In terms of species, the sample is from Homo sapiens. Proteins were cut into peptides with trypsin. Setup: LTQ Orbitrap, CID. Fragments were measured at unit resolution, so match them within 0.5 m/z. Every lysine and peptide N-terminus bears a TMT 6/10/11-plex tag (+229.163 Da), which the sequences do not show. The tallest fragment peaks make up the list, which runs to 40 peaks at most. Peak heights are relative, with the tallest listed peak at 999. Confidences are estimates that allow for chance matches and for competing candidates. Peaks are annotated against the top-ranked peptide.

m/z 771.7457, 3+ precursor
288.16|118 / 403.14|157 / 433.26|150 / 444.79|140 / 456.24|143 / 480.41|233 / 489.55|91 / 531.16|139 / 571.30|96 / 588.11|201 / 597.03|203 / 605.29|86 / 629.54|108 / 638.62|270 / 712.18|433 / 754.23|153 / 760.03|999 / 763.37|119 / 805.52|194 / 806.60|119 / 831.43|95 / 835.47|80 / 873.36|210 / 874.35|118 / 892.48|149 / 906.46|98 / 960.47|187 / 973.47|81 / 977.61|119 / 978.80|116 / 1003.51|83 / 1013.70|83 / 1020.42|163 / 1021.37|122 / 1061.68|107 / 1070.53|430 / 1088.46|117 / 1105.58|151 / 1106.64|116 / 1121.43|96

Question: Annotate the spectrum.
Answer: 288.16 is y2 +LR, 403.14 is y3 +D, 531.16 is y4 +Q, 873.36 is y7 +NDL, 1020.42 is y8 +F, 1121.43 is y9 +T, 605.29 is b3 +LVY, 805.52 is b5 +SI, 906.46 is b6 +T, 977.61 is b7 +A, 1105.58 is b8 +Q, 597.03 is b9++ +S, 835.47 is b13++, 1013.70 is b16++ +LQD, 1070.53 is b17++ +L, 712.18 is b11-H2O++, 806.60 is b5 isotope, 874.35 is y7 isotope, 1021.37 is y8 isotope, 1106.64 is b8 isotope

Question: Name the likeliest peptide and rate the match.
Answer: LVYSITAQSTFNDLQDLR
Assignment confidence: almost certain, 99%
Other possibilities: none

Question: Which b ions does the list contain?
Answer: b3, b5, b6, b7, b8, b9, b13, b16 and b17.